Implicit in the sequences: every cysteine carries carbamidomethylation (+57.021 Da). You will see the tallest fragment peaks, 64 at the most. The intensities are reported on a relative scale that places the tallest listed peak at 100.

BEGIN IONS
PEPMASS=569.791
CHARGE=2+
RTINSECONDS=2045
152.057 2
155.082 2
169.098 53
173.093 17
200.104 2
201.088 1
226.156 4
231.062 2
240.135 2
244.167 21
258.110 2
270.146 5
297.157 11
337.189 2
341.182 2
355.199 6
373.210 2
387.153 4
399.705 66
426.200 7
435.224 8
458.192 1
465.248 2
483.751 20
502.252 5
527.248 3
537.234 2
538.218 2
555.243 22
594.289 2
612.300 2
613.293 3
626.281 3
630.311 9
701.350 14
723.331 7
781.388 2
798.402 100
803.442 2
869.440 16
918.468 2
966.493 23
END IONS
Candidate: TAPAPAQEEPK [99%]
Modified residues: none
Calculated mass: 1137.5666 Da
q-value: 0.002
Taxon: Ruegeria pomeroyi
Stretches of unproven order: T1-A2, P10-K11
Peaks accounted for: 155.082: b2-H2O | 169.098: AP internal | 173.093: b2 | 200.104: AQ internal | 226.156: y2-H2O | 240.135: APA internal | 244.167: y2 | 258.110: QE internal | 270.146: b3 | 297.157: PAQ internal | 337.189: APAP internal | 341.182: b4 | 355.199: y3-H2O | 373.210: y3 | 387.153: QEE internal | 399.705: y7^2 | 426.200: PAQE internal | 435.224: y8^2 | 458.192: AQEE internal | 465.248: PAPAQ internal | 483.751: y9^2 | 502.252: y4 | 555.243: PAQEE internal | 594.289: PAPAQE internal | 612.300: y5-H2O | 630.311: y5 | 701.350: y6 | 798.402: y7 | 869.440: y8 | 966.493: y9

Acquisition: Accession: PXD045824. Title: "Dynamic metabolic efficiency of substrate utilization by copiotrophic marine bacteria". Species in the dataset: Alteromonas macleodii and Ruegeria pomeroyi DSS-3. Sample conditions: strain: DSS-3; material: cells; medium: acetate. Digestion protease: trypsin. MS/MS acquired on Orbitrap Fusion.